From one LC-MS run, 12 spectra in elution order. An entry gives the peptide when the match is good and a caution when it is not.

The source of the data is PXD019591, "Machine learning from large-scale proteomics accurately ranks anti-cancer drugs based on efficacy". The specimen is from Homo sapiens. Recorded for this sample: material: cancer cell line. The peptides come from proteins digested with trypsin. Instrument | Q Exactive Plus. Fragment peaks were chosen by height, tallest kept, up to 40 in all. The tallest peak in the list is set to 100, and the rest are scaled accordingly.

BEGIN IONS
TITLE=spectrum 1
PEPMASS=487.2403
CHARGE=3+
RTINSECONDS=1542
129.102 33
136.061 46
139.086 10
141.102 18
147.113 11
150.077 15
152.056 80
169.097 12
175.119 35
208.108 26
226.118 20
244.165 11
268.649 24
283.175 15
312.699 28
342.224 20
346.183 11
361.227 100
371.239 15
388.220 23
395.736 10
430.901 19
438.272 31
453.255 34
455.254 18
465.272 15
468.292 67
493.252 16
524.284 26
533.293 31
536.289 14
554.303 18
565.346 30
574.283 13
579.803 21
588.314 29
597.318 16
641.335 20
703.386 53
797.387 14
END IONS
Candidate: RAPQTSSS[Phospho]PPPVR [likely] or RAPQTSS[Phospho]SPPPVR [unlikely]
Precursor neutral mass: 1458.699 Da
Ion assignments for the leading candidate: [(468.292, "y(4)"), (175.119, "y(1)"), (453.255, "b(4)"), (565.346, "y(5)"), (268.649, "b(5)-H2O²⁺"), (641.335, "b(6)"), (554.303, "b(5)"), (283.175, "y(5)²⁺"), (371.239, "y(3)"), (797.387, "b(8)-H3PO4"), (536.289, "b(5)-H2O")]

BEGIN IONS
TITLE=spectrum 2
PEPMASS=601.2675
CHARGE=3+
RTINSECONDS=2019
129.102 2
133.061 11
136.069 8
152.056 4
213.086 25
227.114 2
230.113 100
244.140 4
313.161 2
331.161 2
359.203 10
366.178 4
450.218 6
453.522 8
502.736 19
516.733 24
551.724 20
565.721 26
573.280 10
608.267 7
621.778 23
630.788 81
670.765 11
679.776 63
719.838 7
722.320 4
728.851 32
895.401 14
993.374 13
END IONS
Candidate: SRS[Phospho]HTSEGAHLDITPN [likely] or SRSHTS[Phospho]EGAHLDITPN [unlikely] or SRSHT[Phospho]SEGAHLDITPN [unlikely] or S[Phospho]RSHTSEGAHLDITPN [unlikely]
Precursor neutral mass: 1800.781 Da
Ion assignments for the leading candidate: [(230.113, "y(2)"), (630.788, "b(12)-H3PO4²⁺"), (679.776, "b(12)²⁺"), (565.721, "b(10)²⁺"), (213.086, "y(2)-NH3"), (516.733, "b(10)-H3PO4²⁺"), (895.401, "b(9)-H3PO4"), (993.374, "b(9)"), (670.765, "b(12)-H2O²⁺"), (133.061, "y(1)"), (573.280, "b(11)-H3PO4²⁺"), (450.218, "b(4)-H3PO4"), (244.140, "b(2)"), (366.178, "internal-HLD"), (331.161, "y(3)"), (227.114, "b(2)-NH3"), (313.161, "b(3)-H3PO4")]

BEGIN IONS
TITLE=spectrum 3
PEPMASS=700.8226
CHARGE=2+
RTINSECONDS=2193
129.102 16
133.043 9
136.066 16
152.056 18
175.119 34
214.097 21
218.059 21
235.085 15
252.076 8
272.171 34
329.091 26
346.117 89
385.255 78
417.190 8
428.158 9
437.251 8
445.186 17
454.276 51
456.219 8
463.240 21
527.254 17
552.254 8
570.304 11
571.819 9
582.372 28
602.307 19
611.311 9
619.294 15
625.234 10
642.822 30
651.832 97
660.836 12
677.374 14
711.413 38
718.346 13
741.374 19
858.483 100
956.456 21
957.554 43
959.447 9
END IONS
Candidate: C[Carbamidomethyl]GQVFEKS[Phospho]PLR [confident]
Precursor neutral mass: 1399.631 Da
Ion assignments: [(858.483, "y(7)-H3PO4"), (651.832, "precursor-H3PO4²⁺"), (346.117, "b(3)"), (385.255, "y(3)"), (454.276, "y(4)-H3PO4"), (957.554, "y(8)-H3PO4"), (711.413, "y(6)-H3PO4"), (175.119, "y(1)"), (582.372, "y(5)-H3PO4"), (329.091, "b(3)-NH3"), (218.059, "b(2)"), (956.456, "y(7)"), (445.186, "b(4)"), (133.043, "a(1)"), (428.158, "b(4)-NH3"), (571.819, "y(10)-H3PO4²⁺"), (552.254, "y(4)"), (417.190, "a(4)")]

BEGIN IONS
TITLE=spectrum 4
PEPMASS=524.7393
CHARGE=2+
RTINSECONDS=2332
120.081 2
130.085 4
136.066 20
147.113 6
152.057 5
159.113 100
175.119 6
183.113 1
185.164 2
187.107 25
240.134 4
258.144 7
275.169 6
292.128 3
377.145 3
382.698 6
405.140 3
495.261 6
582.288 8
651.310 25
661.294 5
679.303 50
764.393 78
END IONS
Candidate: SVLS[Phospho]SGYQK [confident]
Precursor neutral mass: 1047.464 Da
Ion assignments: [(159.113, "a(2)"), (764.393, "y(7)-H3PO4"), (651.310, "y(6)-H3PO4"), (187.107, "b(2)"), (582.288, "y(5)"), (258.144, "y(2)-NH3"), (495.261, "y(4)"), (275.169, "y(2)"), (147.113, "y(1)"), (382.698, "y(7)-H3PO4²⁺"), (130.085, "y(1)-NH3"), (292.128, "internal-YQ")]

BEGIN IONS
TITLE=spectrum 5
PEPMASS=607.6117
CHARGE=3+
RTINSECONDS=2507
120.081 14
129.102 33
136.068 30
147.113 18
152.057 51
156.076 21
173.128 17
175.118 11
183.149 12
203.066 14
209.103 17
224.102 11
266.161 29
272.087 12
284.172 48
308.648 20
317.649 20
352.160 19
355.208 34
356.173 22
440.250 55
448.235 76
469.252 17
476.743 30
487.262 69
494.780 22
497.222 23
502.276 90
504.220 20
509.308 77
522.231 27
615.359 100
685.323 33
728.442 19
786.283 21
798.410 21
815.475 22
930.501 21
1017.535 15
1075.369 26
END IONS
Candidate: VDHTS[Phospho]PSSDSLLFAHK [likely] or VDHT[Phospho]SPSSDSLLFAHK [unlikely] or VDHTSPS[Phospho]SDSLLFAHK [unlikely]
Precursor neutral mass: 1819.813 Da
Ion assignments for the leading candidate: [(615.359, "y(5)"), (502.276, "y(4)"), (284.172, "y(2)"), (355.208, "y(3)"), (129.102, "y(1)-H2O"), (266.161, "y(2)-H2O"), (522.231, "b(5)-H3PO4"), (1075.369, "b(10)-H2O"), (815.475, "y(7)"), (356.173, "internal-FAH"), (786.283, "b(7)-H2O"), (930.501, "y(8)"), (728.442, "y(6)"), (352.160, "b(3)"), (147.113, "y(1)"), (469.252, "internal-LFAH"), (1017.535, "y(9)"), (120.081, "Imm-F")]

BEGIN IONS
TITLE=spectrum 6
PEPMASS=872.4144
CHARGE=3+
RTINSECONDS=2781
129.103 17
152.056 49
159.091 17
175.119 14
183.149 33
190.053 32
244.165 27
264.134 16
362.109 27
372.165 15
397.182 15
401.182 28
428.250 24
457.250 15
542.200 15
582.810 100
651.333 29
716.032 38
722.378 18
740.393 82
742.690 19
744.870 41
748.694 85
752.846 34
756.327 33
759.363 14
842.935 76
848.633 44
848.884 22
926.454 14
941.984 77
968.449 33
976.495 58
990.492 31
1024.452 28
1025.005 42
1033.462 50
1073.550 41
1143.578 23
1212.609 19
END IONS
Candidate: WGQPPS[Phospho]PTPVPRPPDADPNTPSPK [probable]
Precursor neutral mass: 2614.221 Da
Ion assignments: [(748.694, "y(21)³⁺"), (740.393, "y(7)"), (941.984, "y(18)²⁺"), (842.935, "y(16)²⁺"), (976.495, "y(19)-H3PO4²⁺"), (744.870, "y(14)²⁺"), (1073.550, "y(21)-H3PO4²⁺"), (1024.452, "y(10)-NH3"), (244.165, "y(2)"), (362.109, "internal-PPS[Phospho]"), (428.250, "y(4)"), (722.378, "y(7)-H2O"), (159.091, "Imm-W"), (129.103, "y(1)-H2O"), (372.165, "b(3)"), (926.454, "y(9)")]

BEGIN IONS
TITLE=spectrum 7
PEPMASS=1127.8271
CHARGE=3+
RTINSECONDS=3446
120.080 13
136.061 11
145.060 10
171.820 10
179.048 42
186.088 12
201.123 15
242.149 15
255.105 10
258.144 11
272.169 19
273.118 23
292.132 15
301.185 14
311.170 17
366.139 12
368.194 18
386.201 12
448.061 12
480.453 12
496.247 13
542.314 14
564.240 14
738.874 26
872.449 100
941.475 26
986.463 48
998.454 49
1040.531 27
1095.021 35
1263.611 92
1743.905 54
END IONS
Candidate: none found
Precursor neutral mass: 3380.459 Da

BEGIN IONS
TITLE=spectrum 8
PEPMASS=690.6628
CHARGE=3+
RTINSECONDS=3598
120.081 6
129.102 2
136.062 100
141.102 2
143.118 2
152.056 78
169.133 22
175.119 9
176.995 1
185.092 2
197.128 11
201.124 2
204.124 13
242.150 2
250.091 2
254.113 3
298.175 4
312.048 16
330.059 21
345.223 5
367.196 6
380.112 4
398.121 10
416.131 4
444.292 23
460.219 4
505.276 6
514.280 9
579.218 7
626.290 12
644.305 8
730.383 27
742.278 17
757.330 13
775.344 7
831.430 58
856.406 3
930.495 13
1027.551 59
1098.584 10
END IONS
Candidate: PSS[Phospho]INYMVAPVTGNDVGIR [probable] or PS[Phospho]SINYMVAPVTGNDVGIR [unlikely]
Precursor neutral mass: 2068.967 Da
Ion assignments for the leading candidate: [(1027.551, "y(10)"), (831.430, "y(8)"), (730.383, "y(7)"), (444.292, "y(4)"), (169.133, "internal-PV-CO"), (742.278, "b(6)"), (930.495, "y(9)"), (197.128, "internal-PV"), (1098.584, "y(11)"), (514.280, "y(10)²⁺"), (175.119, "y(1)"), (644.305, "b(6)-H3PO4"), (579.218, "b(5)"), (775.344, "b(7)-H3PO4"), (505.276, "y(10)-H2O²⁺"), (367.196, "b(4)-H3PO4"), (345.223, "y(3)"), (298.175, "internal-PVT"), (254.113, "b(3)-H3PO4"), (201.124, "internal-VT"), (185.092, "b(2)")]

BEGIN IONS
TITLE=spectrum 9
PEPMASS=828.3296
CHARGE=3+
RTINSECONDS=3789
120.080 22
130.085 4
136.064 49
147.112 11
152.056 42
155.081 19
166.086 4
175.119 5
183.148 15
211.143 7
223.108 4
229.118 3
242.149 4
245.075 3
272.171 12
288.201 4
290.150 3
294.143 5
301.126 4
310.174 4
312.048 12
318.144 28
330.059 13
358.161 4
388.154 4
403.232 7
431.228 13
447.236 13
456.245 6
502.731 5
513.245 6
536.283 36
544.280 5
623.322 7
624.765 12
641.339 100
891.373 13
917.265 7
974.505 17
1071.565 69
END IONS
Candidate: S[Phospho]QSS[Phospho]S[Phospho]QGDNPLAPGYLPPHYK [unlikely] or S[Phospho]QS[Phospho]SS[Phospho]QGDNPLAPGYLPPHYK [unlikely] or S[Phospho]QS[Phospho]S[Phospho]SQGDNPLAPGYLPPHYK [unlikely] or SQS[Phospho]S[Phospho]S[Phospho]QGDNPLAPGYLPPHYK [unlikely]
Precursor neutral mass: 2481.967 Da
Ion assignments for the leading candidate: [(641.339, "y(5)"), (1071.565, "y(9)"), (536.283, "y(9)²⁺"), (318.144, "internal-PGY"), (155.081, "internal-PG"), (974.505, "y(8)"), (183.148, "internal-PL-CO"), (431.228, "internal-PGYL"), (447.236, "y(3)"), (147.112, "y(1)"), (211.143, "internal-PL"), (544.280, "y(4)"), (130.085, "y(1)-NH3"), (310.174, "y(2)"), (301.126, "internal-HY")]

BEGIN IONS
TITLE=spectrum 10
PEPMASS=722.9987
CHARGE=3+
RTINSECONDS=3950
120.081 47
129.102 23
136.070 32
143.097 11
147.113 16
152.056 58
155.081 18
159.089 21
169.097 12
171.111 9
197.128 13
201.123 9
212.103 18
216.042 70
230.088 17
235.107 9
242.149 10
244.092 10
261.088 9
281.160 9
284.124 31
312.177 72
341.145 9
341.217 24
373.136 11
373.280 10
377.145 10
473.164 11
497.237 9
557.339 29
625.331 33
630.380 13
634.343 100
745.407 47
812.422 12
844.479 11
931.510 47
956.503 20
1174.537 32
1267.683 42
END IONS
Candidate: FDNVSSTELY[Phospho]SVDQELLK [probable]
Precursor neutral mass: 2165.974 Da
Ion assignments: [(216.042, "Imm-Y(ph)"), (745.407, "y(6)"), (931.510, "y(8)"), (120.081, "Imm-F"), (1174.537, "y(9)"), (129.102, "y(1)-H2O"), (147.113, "y(1)"), (630.380, "y(5)"), (844.479, "y(7)"), (373.136, "internal-DQE"), (373.280, "y(3)"), (377.145, "b(3)"), (235.107, "a(2)")]

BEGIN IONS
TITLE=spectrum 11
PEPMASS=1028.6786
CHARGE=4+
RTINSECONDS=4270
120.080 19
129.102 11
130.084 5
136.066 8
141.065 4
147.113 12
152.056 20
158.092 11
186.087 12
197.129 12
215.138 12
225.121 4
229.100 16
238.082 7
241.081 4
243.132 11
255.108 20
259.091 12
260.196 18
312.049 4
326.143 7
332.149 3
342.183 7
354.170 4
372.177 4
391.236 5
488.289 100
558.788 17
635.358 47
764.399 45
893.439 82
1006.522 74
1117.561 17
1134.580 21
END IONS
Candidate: NAS[Phospho]ASFQELEDKKELS[Phospho]EES[Phospho]EDEELQLEEFPMLK [unlikely] or NAS[Phospho]AS[Phospho]FQELEDKKELS[Phospho]EESEDEELQLEEFPMLK [unlikely] or NAS[Phospho]AS[Phospho]FQELEDKKELSEES[Phospho]EDEELQLEEFPMLK [unlikely] or NASAS[Phospho]FQELEDKKELS[Phospho]EES[Phospho]EDEELQLEEFPMLK [unlikely]
Precursor neutral mass: 4110.685 Da
Ion assignments for the leading candidate: [(488.289, "y(4)"), (893.439, "y(7)"), (1006.522, "y(8)"), (635.358, "y(5)"), (764.399, "y(6)"), (1134.580, "y(9)"), (255.108, "b(3)-H3PO4"), (120.080, "Imm-F"), (260.196, "y(2)"), (558.788, "y(9)-H2O²⁺"), (1117.561, "y(9)-NH3"), (229.100, "internal-PM"), (186.087, "b(2)"), (147.113, "y(1)"), (259.091, "internal-EE"), (215.138, "internal-EL-CO"), (129.102, "y(1)-H2O"), (243.132, "internal-EL"), (158.092, "a(2)"), (342.183, "internal-PML"), (326.143, "b(4)-H3PO4"), (391.236, "y(3)"), (130.084, "y(1)-NH3"), (372.177, "internal-ELE"), (241.081, "internal-EE-H2O"), (225.121, "internal-EL-H2O")]

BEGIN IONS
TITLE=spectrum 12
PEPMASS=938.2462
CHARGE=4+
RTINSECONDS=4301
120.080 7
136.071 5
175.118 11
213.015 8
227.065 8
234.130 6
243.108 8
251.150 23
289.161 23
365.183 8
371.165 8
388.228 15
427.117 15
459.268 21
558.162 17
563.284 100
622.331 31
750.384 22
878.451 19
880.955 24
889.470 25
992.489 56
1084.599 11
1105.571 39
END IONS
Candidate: LHPGLVSTPIS[Phospho]PQLVNQQLVMAQLLNQQYAVNR [unlikely] or LHPGLVST[Phospho]PISPQLVNQQLVMAQLLNQQYAVNR [unlikely] or LHPGLVS[Phospho]TPISPQLVNQQLVMAQLLNQQYAVNR [unlikely]
Precursor neutral mass: 3748.956 Da
Ion assignments for the leading candidate: [(992.489, "y(8)"), (1105.571, "y(9)"), (622.331, "y(5)"), (289.161, "y(2)"), (251.150, "b(2)"), (750.384, "y(6)"), (459.268, "y(4)"), (878.451, "y(7)"), (388.228, "y(3)"), (175.118, "y(1)"), (371.165, "internal-NQQ"), (243.108, "internal-NQ")]